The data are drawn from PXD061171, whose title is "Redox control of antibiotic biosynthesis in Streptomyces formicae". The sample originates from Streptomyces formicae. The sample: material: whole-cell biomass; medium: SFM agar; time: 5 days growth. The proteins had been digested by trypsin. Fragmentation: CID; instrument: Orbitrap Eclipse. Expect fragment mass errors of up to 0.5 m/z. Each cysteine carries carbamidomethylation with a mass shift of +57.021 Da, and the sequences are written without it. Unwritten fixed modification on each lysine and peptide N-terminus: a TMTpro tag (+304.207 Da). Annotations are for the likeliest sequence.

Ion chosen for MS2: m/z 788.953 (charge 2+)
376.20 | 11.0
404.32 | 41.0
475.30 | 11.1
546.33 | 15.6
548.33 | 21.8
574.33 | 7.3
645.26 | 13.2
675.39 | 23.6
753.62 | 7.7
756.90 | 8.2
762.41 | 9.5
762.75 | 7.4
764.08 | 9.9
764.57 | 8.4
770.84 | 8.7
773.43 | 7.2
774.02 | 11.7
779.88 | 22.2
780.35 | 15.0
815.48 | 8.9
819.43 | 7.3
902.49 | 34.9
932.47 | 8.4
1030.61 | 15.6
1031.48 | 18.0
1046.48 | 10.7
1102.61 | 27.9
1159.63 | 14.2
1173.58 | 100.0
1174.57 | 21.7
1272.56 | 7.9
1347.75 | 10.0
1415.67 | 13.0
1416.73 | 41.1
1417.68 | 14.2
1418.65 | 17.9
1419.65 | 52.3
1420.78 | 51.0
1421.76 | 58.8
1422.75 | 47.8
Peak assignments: 645.26 = y6+; 815.48 = y8+; 902.49 = y9+; 1031.48 = y10+; 1102.61 = y11+; 1173.58 = y12+; 404.32 = b1+; 475.30 = b2+; 546.33 = b3+; 675.39 = b4+; 762.41 = b5+; 819.43 = b6+; 932.47 = b7+; 1046.48 = b8+; 1159.63 = b9+; 376.20 = a1+; 779.88 = precursor-H2O++; 1174.57 = y12+ isotope
Possible sequences:
  VAAESGLNIGSVR | near certain, 99%
PTMs: only the fixed ones
Elemental formula: C61[13C]7H118N18[15N]2O22
Calculated monoisotopic mass: 1575.8905 Da
Explained intensity: 47%
Backbone bonds with an ion: 9 of 12
Source protein: Transcriptional regulator, TetR family (KY5_0171c, A0A291Q0G4)
Position in protein: 35-47
Taxon: Streptomyces formicae
Observed mass: 1575.891 Da